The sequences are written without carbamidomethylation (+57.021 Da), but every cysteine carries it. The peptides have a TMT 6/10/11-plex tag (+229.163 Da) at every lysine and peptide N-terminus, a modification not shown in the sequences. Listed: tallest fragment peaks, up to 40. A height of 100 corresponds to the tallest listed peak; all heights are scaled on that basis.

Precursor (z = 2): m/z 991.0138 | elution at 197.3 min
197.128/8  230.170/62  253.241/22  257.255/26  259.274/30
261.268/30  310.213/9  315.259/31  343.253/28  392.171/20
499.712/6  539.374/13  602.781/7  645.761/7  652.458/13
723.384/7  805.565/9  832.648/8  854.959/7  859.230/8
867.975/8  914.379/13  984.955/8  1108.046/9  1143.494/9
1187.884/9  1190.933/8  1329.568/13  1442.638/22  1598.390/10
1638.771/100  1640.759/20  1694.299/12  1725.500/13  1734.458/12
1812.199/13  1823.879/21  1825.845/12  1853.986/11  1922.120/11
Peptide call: LPVLWTQPYFDCGR
ID confidence: 0.90
Molecular formula: C90[13C]4H138N21[15N]O23S
Mass error: +0.0 ppm
Neutral mass: 1980.013 Da
What each peak is: 230.170 (cleaved tag); 310.213 (int PVL); 315.259 (a1+); 343.253 (b1+); 392.171 (y3+); 539.374 (b3+); 652.458 (b4+); 914.379 (y7+); 1143.494 (y9+); 1329.568 (y10+); 1442.638 (y11+); 1638.771 (y13+)

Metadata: The analysed material came from Mytilus galloprovincialis. The sample: run type: fraction series; material: gills; mixed conditions: control, solvent control (acetone) and TDCPP 10 µg/L at 7 and 28 days; extract: high pH reversed-phase peptide fraction; fraction: fraction 8. Protease: trypsin. Mass spectrometer used: LTQ Orbitrap Elite.